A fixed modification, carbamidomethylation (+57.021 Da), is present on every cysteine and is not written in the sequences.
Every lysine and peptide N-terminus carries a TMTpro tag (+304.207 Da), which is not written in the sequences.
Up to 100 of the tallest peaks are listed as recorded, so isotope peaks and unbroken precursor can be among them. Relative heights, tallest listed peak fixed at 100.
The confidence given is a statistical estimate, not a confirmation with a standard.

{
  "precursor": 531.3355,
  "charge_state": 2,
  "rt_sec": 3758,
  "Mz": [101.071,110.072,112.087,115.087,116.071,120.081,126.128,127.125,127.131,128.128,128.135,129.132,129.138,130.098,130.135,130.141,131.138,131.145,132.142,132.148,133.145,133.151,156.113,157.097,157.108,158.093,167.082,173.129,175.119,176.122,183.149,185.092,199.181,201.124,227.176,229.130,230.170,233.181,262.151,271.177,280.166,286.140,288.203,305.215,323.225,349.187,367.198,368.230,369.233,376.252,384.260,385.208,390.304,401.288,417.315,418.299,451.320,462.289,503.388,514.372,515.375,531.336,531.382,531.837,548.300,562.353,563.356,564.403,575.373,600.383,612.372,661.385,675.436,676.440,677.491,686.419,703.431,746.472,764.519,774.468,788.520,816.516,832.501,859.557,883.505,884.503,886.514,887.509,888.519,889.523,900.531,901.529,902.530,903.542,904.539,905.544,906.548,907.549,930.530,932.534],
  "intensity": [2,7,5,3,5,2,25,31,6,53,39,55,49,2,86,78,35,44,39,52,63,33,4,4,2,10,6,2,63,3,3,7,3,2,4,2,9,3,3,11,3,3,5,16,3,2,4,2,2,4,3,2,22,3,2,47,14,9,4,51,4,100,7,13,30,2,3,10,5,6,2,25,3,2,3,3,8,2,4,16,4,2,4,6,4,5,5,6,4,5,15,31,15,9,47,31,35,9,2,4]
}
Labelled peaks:
  175.119 y1+ +R
  288.203 y2+ +L
  401.288 y3+ +L
  514.372 y4+ +L
  686.419 y6+ +GD
  376.252 b1+ +A
  548.300 b3+ +GD
  661.385 b4+ +L
  774.468 b5+ +L
  157.108 y1-H2O+
  158.093 y1-NH3+
  271.177 y2-NH3+
  384.260 y3-NH3+
  612.372 y5-NH3+
  746.472 a5+
  531.336 p++
  286.140 internal GDL
  112.087 immonium R-NH3
  305.215 tag ion
  126.128 reporter ion
  127.125 reporter ion
  127.131 reporter ion
  128.128 reporter ion
  128.135 reporter ion
  129.132 reporter ion
  129.138 reporter ion
  130.135 reporter ion
  130.141 reporter ion
  131.138 reporter ion
  131.145 reporter ion
  132.142 reporter ion
  132.148 reporter ion
  133.145 reporter ion
  133.151 reporter ion
  176.122 y1+ isotope
  515.375 y4+ isotope
  531.837 p++ isotope
Proposed sequence: AGDLLLR
Match probability: 0.99
PTMs: only the fixed ones
Chemical formula: C41[13C]7H85N11[15N]2O13
Theoretical neutral mass: 1060.6565 Da
Intensity explained: 68%
Neutral mass: 1060.656 Da

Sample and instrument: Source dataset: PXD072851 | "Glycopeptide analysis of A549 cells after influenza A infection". Sample conditions: organism: Homo sapiens; influenza A virus; strain: A549; material: cells; fraction: F13. The protein sample was treated with trypsin for digestion. The fragments were produced by HCD.